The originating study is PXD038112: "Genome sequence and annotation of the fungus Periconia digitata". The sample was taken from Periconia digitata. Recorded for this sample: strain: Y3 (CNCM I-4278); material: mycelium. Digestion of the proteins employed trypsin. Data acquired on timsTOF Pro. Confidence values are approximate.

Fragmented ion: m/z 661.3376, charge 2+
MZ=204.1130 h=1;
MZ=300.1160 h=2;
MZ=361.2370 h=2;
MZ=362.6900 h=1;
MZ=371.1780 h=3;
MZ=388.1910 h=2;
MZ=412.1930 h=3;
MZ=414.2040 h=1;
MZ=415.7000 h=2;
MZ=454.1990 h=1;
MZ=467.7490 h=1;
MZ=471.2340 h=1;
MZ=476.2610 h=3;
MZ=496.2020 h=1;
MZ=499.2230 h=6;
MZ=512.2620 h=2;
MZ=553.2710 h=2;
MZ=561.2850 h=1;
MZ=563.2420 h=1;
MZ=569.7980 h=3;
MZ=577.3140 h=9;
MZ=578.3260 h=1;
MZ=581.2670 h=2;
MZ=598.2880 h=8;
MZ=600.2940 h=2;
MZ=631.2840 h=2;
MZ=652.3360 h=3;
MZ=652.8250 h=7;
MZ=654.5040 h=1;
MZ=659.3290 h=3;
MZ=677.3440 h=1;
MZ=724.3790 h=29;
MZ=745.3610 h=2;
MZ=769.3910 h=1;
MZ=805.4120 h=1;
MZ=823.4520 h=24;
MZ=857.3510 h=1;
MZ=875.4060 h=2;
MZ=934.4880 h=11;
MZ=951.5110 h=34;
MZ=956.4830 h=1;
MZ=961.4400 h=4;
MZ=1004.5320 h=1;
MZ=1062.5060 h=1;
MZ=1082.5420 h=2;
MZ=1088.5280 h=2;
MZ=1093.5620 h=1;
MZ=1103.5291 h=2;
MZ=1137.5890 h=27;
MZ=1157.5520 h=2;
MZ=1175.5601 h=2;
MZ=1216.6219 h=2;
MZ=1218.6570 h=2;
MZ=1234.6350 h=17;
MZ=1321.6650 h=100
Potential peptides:
- SPWQVFTDTLK	0.99
Mods: none | Formula: C62H92N14O18 | Calculated monoisotopic mass: 1320.6714 Da | Mass error: -8.1 ppm | Share of listed intensity explained: 86% | Bonds covered: 9 of 10 | Measured neutral mass: 1320.661 Da
What each peak is:
1321.67: parent
951.51: y8
724.38: y6
1137.59: y9
823.45: y7
1234.64: y10
934.49: y8-NH3
577.31: y5
598.29: b5
652.83: parent-NH3^2
499.22: b4
961.44: b8
652.34: parent-H2O^2
371.18: b3
476.26: y8^2
412.19: internal PWQ
581.27: b5-NH3
1175.56: b10
1216.62: y10-H2O
745.36: b6
361.24: y3
1157.55: b10-H2O
467.75: y8-NH3^2
471.23: a4
362.69: y6^2
1062.51: b9